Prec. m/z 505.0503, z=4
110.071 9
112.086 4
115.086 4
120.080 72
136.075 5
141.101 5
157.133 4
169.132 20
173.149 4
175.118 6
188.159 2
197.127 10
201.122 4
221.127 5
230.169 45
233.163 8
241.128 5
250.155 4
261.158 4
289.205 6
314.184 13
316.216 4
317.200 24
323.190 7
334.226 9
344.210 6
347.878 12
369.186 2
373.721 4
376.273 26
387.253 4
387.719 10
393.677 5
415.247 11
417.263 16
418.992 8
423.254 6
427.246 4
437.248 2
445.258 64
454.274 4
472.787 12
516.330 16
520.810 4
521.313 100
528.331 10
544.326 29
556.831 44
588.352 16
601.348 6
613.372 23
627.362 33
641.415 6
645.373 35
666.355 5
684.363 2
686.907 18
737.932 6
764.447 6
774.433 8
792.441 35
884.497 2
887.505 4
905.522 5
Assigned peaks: 112.086 (immonium R-NH3), 120.080 (immonium F), 169.132 (int PV-CO), 197.127 (int PV), 201.122 (int VT), 230.169 (tag ion), 233.163 (int FL-CO), 261.158 (int FL), 289.205 (a1+), 317.200 (b1+), 347.878 (y7+++), 369.186 (int RPD), 376.273 (y1+), 417.263 (a2+), 423.254 (y5++), 427.246 (b2-H2O+), 445.258 (b2+), 454.274 (int PVTR), 472.787 (y6++), 516.330 (a3+), 521.313 (y7++), 544.326 (b3+), 556.831 (y8++), 588.352 (y3+), 613.372 (y9++), 627.362 (b4-H2O+), 645.373 (b4+), 666.355 (int PVTRPD), 686.907 (y10++), 764.447 (a5+), 774.433 (b5-H2O+), 792.441 (b5+), 905.522 (b6+)
Assignment: [TMT6plex]-SQVTFLAPVTRPDK[TMT6plex]
Assignment confidence: confident
Other possibilities: none in contention
Modifications: a TMT 6/10/11-plex tag on the N-terminus and a TMT 6/10/11-plex tag on K14; Molecular formula: C86[13C]8H155N21[15N]2O25; Calculated mass: 2016.1774 Da; Error: -2.6 ppm; Backbone bonds with an ion: 11 of 13; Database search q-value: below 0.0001

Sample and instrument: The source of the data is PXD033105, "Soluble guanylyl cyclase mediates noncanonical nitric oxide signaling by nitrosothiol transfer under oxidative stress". The study covers Mus musculus and Rattus norvegicus. Digest: trypsin. Instrument | Q Exactive HF.